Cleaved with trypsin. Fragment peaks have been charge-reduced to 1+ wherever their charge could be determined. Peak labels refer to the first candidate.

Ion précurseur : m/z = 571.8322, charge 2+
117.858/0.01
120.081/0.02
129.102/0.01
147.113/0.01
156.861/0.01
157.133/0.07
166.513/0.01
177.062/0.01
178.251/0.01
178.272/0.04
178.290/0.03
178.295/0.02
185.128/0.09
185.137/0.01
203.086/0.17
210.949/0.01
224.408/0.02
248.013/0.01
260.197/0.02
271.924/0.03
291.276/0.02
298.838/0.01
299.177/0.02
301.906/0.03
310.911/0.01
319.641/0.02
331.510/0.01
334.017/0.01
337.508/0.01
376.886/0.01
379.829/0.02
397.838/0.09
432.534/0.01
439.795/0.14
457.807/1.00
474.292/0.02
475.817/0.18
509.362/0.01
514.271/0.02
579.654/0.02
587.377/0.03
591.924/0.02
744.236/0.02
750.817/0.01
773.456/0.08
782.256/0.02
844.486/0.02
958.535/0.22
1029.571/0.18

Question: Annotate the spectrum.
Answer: y1+ +K 147.11, y2+ +L 260.20, y4+ +VD 474.29, y5+ +I 587.38, y6+ +W 773.46, y8+ +GQ 958.54, y9+ +A 1029.57, b2+ +IA 185.13, y1-H2O+ 129.10, a2+ 157.13

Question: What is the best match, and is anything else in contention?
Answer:
* IAGQWIVDLK - 0.99

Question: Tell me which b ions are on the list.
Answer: b2.